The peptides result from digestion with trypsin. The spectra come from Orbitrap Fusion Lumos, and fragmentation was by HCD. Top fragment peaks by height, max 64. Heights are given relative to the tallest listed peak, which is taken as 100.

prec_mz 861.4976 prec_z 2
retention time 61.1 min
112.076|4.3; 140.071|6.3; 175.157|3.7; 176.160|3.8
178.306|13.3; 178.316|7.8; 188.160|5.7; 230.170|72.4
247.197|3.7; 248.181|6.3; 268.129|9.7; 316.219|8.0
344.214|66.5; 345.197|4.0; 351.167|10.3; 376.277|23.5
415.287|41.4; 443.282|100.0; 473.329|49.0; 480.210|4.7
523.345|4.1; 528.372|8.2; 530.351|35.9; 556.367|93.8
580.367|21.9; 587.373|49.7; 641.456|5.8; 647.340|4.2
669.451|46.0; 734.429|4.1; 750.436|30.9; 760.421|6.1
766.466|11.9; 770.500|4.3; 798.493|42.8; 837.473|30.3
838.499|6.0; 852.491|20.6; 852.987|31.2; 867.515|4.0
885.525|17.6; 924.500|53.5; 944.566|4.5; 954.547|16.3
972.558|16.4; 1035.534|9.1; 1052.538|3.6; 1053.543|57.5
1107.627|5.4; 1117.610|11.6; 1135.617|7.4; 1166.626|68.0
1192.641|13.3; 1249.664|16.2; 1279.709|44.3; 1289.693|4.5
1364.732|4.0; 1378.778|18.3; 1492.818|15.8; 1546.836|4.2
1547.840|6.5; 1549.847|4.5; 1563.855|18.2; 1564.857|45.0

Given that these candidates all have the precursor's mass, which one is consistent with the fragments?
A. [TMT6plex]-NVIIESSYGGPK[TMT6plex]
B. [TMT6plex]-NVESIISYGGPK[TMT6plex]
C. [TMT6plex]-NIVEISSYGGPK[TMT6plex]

A, [TMT6plex]-NVIIESSYGGPK[TMT6plex]. In terms of matched b and y ions, the counts are 21 for A, 15 for B and 17 for C.

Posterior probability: 99%
Explained peaks: 376.28 [y(1)]; 473.33 [y(2)]; 530.35 [y(3)]; 587.37 [y(4)]; 750.44 [y(5)]; 837.47 [y(6)]; 924.50 [y(7)]; 1053.54 [y(8)]; 1166.63 [y(9)]; 1279.71 [y(10)]; 1378.78 [y(11)]; 344.21 [b(1)]; 443.28 [b(2)]; 556.37 [b(3)]; 669.45 [b(4)]; 798.49 [b(5)]; 885.53 [b(6)]; 972.56 [b(7)]; 1135.62 [b(8)]; 1192.64 [b(9)]; 1249.66 [b(10)]; 1035.53 [y(8)-H2O]; 867.52 [b(6)-H2O]; 954.55 [b(7)-H2O]; 1117.61 [b(8)-H2O]; 316.22 [a(1)]; 415.29 [a(2)]; 528.37 [a(3)]; 641.46 [a(4)]; 770.50 [a(5)]; 944.57 [a(7)]; 1107.63 [a(8)]; 852.49 [parent-H2O++]; 852.99 [parent-NH3++]; 230.17 [intact tag]